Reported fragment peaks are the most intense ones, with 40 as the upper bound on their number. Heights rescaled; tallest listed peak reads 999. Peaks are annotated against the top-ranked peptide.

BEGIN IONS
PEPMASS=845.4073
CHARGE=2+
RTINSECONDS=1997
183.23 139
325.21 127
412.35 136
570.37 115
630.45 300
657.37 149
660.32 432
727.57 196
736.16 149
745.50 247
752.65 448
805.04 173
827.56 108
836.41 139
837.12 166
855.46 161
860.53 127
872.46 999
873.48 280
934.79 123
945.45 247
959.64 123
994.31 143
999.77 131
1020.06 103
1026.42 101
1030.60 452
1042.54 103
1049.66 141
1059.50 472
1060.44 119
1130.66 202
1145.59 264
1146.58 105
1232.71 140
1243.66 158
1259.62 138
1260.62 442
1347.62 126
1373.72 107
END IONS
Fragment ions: 325.21 = b_3-18 | 630.45 = y_6 | 660.32 = b_6 | 745.50 = y_7 | 752.65 = y_14^2 | 836.41 = prec-18^2 | 860.53 = y_8 | 945.45 = b_9 | 959.64 = y_9 | 1030.60 = y_10 | 1042.54 = b_10-18 | 1145.59 = y_11 | 1146.58 = y_11 isotope | 1232.71 = y_12 | 1347.62 = y_13
Top hit: ADRDSDAVDDALASLR
P(correct): 99%
Mods: none; Formula: C67H112N22O29; Precursor error: +2.1 ppm; Cleavages seen: 9 of 15; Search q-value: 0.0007; Neutral mass: 1688.800 Da

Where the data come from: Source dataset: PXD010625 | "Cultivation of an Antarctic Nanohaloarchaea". The sample: run type: fraction series; organism: Candidatus Nanohaloarchaeum antarcticus with Halorubrum lacusprofundi (enrichment co-culture); material: cells (whole cell protein extract); extract: SDS-PAGE gel slice, in-gel trypsin digest; fraction: gel slice 52-95 kDa. Digestion was done with trypsin. Acquired on Orbitrap Fusion Lumos. The fragment scans are low resolution (about ±0.5 m/z).